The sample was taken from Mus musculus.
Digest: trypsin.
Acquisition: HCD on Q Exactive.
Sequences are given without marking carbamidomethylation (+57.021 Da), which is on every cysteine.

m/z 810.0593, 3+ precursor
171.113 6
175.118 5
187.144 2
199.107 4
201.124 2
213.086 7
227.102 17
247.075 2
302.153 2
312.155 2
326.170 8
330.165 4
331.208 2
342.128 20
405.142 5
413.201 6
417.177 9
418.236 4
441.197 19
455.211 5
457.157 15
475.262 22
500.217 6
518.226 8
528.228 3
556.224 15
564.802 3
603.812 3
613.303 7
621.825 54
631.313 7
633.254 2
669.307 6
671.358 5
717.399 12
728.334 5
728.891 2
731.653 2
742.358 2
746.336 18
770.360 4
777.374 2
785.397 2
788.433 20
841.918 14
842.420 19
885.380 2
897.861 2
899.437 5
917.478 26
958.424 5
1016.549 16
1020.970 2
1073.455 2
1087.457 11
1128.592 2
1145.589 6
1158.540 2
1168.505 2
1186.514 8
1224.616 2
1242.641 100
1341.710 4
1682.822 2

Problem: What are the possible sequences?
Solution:
- LGMDTLDPDEVPEVEAK(gg)GSGVR (99%)

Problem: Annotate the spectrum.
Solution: 171.113: b2+; 175.118: y1+; 199.107: internal-PE-CO; 213.086: internal-DP; 227.102: internal-PE; 247.075: internal-MD; 302.153: b3+; 312.155: internal-DTL-H2O; 326.170: internal-LDP; 330.165: internal-DTL; 331.208: y3+; 342.128: internal-PDE; 405.142: internal-GMDT; 417.177: b4+; 418.236: y4+; 441.197: internal-LDPD; 455.211: internal-EVPE; 457.157: internal-DPDE; 475.262: y5+; 500.217: b5-H2O+; 518.226: b5+; 613.303: b6-H2O+; 621.825: y11++; 631.313: b6+; 671.358: y12++; 717.399: y6+; 728.334: b7-H2O+; 746.336: b7+; 788.433: y7+; 841.918: y15++; 842.420: y15++ isotope; 899.437: y16++; 917.478: y8+; 958.424: b9+; 1016.549: y9+; 1087.457: b10+; 1145.589: y10+; 1168.505: b11-H2O+; 1242.641: y11+; 1341.710: y12+; 1682.822: y15+

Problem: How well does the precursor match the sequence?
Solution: Compared with the calculated m/z (810.0602), the error amounts to -1.1 ppm.

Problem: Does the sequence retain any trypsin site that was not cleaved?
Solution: Zero.

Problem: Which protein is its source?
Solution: X-box-binding protein 1 (Xbp1, O35426), residues 130 to 151.